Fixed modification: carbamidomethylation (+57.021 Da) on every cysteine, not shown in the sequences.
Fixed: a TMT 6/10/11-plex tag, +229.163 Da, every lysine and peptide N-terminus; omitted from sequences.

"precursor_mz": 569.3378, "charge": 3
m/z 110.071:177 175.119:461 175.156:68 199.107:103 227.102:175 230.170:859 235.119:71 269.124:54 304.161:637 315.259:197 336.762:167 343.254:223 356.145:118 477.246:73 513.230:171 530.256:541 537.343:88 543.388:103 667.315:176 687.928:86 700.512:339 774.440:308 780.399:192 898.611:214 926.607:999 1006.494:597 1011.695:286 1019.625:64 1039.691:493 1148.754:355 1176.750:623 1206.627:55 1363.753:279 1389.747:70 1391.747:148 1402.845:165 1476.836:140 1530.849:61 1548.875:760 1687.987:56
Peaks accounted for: {"y1+": 175.12, "y2+": 304.16, "y4+": 530.26, "y5+": 667.32, "y6+": 780.40, "y8+": 1006.49, "y9+": 1363.75, "b1+": 343.25, "b2+": 700.51, "b4+": 926.61, "b5+": 1039.69, "b6+": 1176.75, "b8+": 1402.85, "y4-NH3+": 513.23, "a1+": 315.26, "a4+": 898.61, "a5+": 1011.70, "a6+": 1148.75, "int(PE-CO)": 199.11, "int(PE)": 227.10, "int(HP)": 235.12, "int(PEE)": 356.15, "int(PEIH)": 477.25, "imm(H)": 110.07, "tag ion": 230.17}
Candidate sequences:
- IKPEIHPEER: 0.99
Modified residues: only the fixed ones; Molecular formula: C71[13C]8H130N18[15N]2O21; Precursor mass error: -0.7 ppm; Intensity explained: 79%; Cleavages seen: 7 of 9; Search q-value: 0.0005; Source protein: Cold shock domain-containing protein E1 (Csde1, Q91W50); Taxon: Mus musculus; Observed mass: 1704.992 Da

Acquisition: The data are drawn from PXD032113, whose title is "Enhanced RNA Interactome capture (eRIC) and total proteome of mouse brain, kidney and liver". Sampled organism(s): Mus musculus. Proteolysis: trypsin. What were the spectra measured on? Orbitrap Fusion Lumos.